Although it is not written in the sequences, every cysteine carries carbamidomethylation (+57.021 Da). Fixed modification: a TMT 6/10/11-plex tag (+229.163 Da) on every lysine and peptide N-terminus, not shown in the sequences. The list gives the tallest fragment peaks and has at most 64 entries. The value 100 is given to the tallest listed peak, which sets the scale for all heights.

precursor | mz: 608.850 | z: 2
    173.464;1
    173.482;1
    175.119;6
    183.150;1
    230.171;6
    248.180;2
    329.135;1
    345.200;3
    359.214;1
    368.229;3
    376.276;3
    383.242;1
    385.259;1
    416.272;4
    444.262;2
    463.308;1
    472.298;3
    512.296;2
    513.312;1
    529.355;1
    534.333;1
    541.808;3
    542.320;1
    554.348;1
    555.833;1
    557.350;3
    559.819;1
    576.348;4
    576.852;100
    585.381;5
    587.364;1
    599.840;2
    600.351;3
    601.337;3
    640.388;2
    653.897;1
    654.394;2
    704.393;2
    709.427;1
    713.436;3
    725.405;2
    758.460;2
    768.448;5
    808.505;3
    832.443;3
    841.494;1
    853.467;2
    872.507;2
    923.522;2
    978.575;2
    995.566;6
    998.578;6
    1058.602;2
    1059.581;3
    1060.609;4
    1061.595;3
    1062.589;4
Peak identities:
576.85: precursor-CH4SO++
175.12: y1+
230.17: intact tag
768.45: b5-CH4SO+
416.27: a2+
557.35: b3+
808.51: y7-CH4SO+
345.20: b1+
832.44: b5+
368.23: y3-NH3+
640.39: b4-CH4SO+
599.84: precursor-H2O++
444.26: b2+
704.39: b4+
872.51: y7+
529.36: a3+
513.31: y4+
385.26: y3+
Best hit: DVLM(+15.99)QPIR, probability 90%
Modified residues: oxidation on M4
Formula: C50[13C]4H94N13[15N]O15S
Theoretical neutral mass: 1215.6848 Da
From protein: Uncharacterized protein (CHLRE_02g079300v5, A8IAJ1)
Position in protein: 341-348
Taxon: Chlamydomonas reinhardtii
Precursor neutral mass: 1215.685 Da
Stretches of unproven order: P6-I7

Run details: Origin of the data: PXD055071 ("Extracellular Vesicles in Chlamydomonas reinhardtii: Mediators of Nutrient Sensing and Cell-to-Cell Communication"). Origin (species): Chlamydomonas reinhardtii. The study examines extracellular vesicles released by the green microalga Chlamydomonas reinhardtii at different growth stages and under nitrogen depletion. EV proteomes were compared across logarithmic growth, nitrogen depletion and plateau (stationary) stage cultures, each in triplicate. Recorded for this sample: material: extracellular vesicles from culture medium. The sample was digested using trypsin. MS instrument: Orbitrap Fusion | fragmentation: HCD.